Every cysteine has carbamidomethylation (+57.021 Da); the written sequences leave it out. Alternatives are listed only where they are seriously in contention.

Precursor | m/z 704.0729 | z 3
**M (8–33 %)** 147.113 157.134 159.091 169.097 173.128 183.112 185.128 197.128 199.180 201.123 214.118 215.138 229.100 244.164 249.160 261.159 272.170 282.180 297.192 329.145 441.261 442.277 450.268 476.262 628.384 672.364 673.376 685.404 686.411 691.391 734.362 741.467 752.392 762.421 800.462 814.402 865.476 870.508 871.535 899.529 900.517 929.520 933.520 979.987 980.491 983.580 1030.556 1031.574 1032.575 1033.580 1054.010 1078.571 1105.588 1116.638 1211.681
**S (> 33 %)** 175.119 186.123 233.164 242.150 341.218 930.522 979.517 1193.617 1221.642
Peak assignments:
* 175.119 = y1
* 442.277 = y4
* 628.384 = y6
* 741.467 = y7
* 870.508 = y8
* 983.580 = y9
* 1211.681 = y11
* 672.364 = b6
* 800.462 = b7
* 899.529 = b8
* 450.268 = b8++
* 441.261 = b8-H2O++
* 871.535 = a8
Peptide candidates:
1. RDVITSKVPMLELSVPGIR: high, 99%
Mods: none
Chemical formula: C93H164N26O27S
Calculated monoisotopic mass: 2109.1980 Da
Intensity explained: 19%
Protein match: Sulfotransferase 1B1 (Sult1b1, Q9QWG7)
Location: 72-90
Neutral mass: 2109.197 Da
Apparently also in the isolation window: NVDVNLFESTIR, 2+, precursor 703.87. Ions: b2 214.118, b3 329.145, y6 752.392, y7 865.476, y8 979.517, y10 1193.617

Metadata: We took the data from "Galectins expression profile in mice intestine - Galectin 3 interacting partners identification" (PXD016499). The sample was obtained from Mus musculus. Recorded for this sample: strain: C57BL/6; material: jejunum enterocytes. Protease used: trypsin. Fragmented using HCD.